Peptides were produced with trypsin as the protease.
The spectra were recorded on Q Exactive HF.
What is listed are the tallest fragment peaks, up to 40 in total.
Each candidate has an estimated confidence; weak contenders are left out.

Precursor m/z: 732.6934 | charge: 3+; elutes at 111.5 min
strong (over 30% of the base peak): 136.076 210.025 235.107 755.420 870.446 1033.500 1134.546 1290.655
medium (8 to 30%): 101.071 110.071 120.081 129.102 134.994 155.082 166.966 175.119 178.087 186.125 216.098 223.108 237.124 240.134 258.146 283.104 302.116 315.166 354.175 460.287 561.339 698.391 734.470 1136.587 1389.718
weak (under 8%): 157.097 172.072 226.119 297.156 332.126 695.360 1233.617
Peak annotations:
175.119: y1
460.287: y4
561.339: y5
698.391: y6
755.420: y7
870.446: y8
1033.500: y9
1134.546: y10
1233.617: y11
1290.655: y12
1389.718: y13
695.360: y13 2+
186.125: y3-H2O 2+
223.108: a2
129.102: int VG-CO
157.097: int VG
172.072: int GN
216.098: int SQ
240.134: int VSA-H2O
258.146: int VSA
315.166: int SAVG
101.071: Imm-Q
110.071: Imm-H
136.076: Imm-Y
Hits: {"YSQGNVSAVGVTYDGHTALTR": 0.99}
Molecular formula: C94H146N28O33; Calculated mass: 2195.0607 Da; Precursor mass error: -1.1 ppm; Intensity explained: 75%; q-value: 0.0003; Stretches of unproven order: Y1-A8, A18-T20